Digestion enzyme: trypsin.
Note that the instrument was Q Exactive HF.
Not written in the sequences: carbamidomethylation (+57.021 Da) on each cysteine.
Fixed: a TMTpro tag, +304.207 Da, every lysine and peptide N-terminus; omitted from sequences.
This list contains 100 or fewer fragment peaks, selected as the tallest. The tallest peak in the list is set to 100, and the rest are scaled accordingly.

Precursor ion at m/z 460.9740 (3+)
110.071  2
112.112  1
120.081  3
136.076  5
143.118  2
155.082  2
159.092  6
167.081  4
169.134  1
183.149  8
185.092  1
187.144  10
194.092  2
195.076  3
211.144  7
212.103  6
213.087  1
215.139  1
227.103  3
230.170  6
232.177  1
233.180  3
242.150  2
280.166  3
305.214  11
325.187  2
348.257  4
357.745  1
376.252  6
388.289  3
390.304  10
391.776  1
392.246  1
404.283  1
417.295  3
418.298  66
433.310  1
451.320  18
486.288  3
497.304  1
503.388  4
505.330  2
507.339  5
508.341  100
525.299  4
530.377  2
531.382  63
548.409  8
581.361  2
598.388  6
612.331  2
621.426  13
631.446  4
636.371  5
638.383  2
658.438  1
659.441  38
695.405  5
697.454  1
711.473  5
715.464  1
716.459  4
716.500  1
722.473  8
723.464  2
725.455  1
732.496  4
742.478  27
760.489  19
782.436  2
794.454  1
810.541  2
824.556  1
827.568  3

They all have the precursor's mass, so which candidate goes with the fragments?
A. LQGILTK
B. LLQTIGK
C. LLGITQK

Pick B, LLQTIGK. b and y ions that find a matching peak: 3 for A, 8 for B and 3 for C.

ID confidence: 0.99
Ions assigned: 187.144 is int. TI-CO; 215.139 is int. TI; 242.150 is int. LQ; 305.214 is whole tag; 390.304 is a1+; 418.298 is b1+; 433.310 is y1-H2O+; 451.320 is y1+; 503.388 is a2+; 508.341 is y2+; 531.382 is b2+; 621.426 is y3+; 631.446 is a3+; 659.441 is b3+; 722.473 is y4+; 732.496 is a4+; 742.478 is b4-H2O+; 760.489 is b4+